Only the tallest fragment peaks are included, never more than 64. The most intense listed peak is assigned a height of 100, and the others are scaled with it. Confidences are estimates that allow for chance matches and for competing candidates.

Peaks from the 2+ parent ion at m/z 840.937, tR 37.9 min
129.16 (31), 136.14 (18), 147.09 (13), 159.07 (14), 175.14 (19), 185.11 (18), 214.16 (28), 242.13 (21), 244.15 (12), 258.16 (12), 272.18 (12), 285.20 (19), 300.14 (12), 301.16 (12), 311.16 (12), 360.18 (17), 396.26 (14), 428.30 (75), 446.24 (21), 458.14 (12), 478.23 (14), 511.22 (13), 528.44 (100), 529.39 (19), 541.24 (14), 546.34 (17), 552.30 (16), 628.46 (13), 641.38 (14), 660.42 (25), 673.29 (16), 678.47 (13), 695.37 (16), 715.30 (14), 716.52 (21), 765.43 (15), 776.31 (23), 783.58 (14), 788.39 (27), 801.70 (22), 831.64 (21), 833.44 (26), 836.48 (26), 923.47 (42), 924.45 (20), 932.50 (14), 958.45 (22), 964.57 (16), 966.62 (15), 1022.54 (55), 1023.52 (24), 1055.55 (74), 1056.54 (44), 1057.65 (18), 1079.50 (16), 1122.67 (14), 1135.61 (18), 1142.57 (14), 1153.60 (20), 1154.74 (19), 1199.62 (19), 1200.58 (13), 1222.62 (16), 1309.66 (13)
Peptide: VNASSSIVSASSITETK 98%
Modified residues: none | Formula: C69H121N19O29 | Theoretical neutral mass: 1679.8578 Da | Intensity explained: 37% | Observed mass: 1679.859 Da
Labelled peaks: 129.16 = y1-H2O; 147.09 = y1; 214.16 = b2; 285.20 = b3; 360.18 = y3-NH3; 478.23 = y4; 528.44 = b6-H2O; 546.34 = b6; 641.38 = b7-H2O; 660.42 = y6-H2O; 678.47 = y6; 765.43 = y7; 836.48 = y8; 923.47 = y9; 924.45 = y9 isotope; 1022.54 = y10; 1023.52 = y10 isotope; 1135.61 = y11; 1222.62 = y12; 1309.66 = y13

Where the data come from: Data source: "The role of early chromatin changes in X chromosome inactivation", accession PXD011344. The sample material stems from Mus musculus. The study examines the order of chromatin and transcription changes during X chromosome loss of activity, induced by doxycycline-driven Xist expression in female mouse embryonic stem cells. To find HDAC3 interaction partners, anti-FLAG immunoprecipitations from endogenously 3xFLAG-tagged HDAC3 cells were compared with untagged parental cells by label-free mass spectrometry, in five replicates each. Recorded for this sample: strain: TX1072 female embryonic stem cell line or derived clone; material: embryonic stem cell nuclear extract; extract: anti-FLAG immunoprecipitation, on-bead digest. The digesting enzyme was trypsin. Tandem mass spectra were obtained on Orbitrap Fusion by means of HCD fragmentation. Fragment masses are of low resolution, good to about 0.5 m/z.